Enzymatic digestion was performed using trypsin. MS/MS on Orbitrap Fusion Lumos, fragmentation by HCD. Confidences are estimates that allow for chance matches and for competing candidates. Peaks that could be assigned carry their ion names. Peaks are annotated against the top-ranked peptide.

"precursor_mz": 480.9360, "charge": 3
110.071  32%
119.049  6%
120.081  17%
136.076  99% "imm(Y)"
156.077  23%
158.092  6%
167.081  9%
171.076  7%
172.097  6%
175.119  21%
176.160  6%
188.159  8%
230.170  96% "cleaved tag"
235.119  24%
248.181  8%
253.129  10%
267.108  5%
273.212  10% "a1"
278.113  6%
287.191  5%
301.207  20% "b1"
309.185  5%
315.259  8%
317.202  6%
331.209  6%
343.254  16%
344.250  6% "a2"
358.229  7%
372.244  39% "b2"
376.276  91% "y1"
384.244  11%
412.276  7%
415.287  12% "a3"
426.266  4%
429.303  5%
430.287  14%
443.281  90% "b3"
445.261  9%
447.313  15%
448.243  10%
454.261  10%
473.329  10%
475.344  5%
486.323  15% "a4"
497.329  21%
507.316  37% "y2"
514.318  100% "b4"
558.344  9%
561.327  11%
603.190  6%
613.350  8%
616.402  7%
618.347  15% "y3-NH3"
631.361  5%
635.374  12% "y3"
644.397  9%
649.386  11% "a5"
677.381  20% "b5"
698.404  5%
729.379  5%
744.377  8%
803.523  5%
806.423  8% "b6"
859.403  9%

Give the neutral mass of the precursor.
The expression (m/z − 1.00728) × 3 evaluates to 1439.786 Da.

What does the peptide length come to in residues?
It contains 9 residues.

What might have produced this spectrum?
* (tmt)-AAAAYEQMK(tmt) (prob. 99%)